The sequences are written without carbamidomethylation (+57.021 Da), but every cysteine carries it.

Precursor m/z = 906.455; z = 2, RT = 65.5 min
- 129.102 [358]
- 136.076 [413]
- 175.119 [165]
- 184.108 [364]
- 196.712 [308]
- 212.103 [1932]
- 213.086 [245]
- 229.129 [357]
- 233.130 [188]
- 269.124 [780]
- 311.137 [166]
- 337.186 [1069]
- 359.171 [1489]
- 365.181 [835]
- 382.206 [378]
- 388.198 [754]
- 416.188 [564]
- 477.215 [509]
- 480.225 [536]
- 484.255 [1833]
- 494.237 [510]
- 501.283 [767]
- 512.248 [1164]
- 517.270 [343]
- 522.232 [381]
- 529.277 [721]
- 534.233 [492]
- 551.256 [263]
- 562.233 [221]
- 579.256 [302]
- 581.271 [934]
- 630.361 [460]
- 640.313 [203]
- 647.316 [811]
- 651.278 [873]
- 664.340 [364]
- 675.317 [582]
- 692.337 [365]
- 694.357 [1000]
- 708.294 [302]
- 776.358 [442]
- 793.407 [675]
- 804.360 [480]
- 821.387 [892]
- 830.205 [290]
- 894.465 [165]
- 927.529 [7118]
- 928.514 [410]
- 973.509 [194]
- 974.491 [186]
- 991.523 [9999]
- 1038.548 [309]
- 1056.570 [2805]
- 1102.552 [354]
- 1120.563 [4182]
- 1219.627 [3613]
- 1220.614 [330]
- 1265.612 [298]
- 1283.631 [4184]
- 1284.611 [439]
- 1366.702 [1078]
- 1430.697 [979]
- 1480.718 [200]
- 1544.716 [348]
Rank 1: LGPNFYEPTVITGM[Oxidation]TR (confidence 0.99)
Mods: oxidation on M14
Theoretical neutral mass: 1810.8924 Da
Intensity explained: 81%
Bond coverage: 10 of 15
Protein match: Succinate-semialdehyde dehydrogenase (SMACR_00212, A0A8S9A7Z7)
Taxon: Sordaria macrospora
Observed mass: 1810.895 Da
Assigned peaks: 991.523 y9, 927.529 y9-CH4SO, 1283.631 y11, 1120.563 y10, 1219.627 y11-CH4SO, 1056.570 y10-CH4SO, 212.103 int. PN, 359.171 int. PNF, 512.248 b5-NH3, 1366.702 y12-CH4SO, 694.357 y6, 1430.697 y12, 581.271 y5, 821.387 b7, 651.278 int. PNFYE, 365.181 b4-NH3, 269.124 int. GPN, 501.283 a5, 529.277 b5, 675.317 b6-NH3, 480.225 y4, 804.360 b7-NH3, 630.361 y6-CH4SO, 136.076 Imm-Y, 522.232 int. PNFY, 382.206 b4, 692.337 b6, 664.340 a6, 184.108 int. PN-CO, 1102.552 y10-H2O, 1544.716 y13, 517.270 y5-CH4SO, 1265.612 y11-H2O, 973.509 y9-H2O, 974.491 y9-NH3, 311.137 int. FY, 894.465 y8, 175.119 y1

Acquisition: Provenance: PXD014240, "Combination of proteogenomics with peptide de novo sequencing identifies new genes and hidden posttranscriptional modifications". Source organism: Sordaria macrospora. Sample conditions: strain: R19027 (wild type); genotype: wild type; genome: PRJNA391581; material: mycelium; time: 7 days; medium: BMM liquid medium; method: trypsin digestion, pH 8. Enzymatic digestion was performed using trypsin.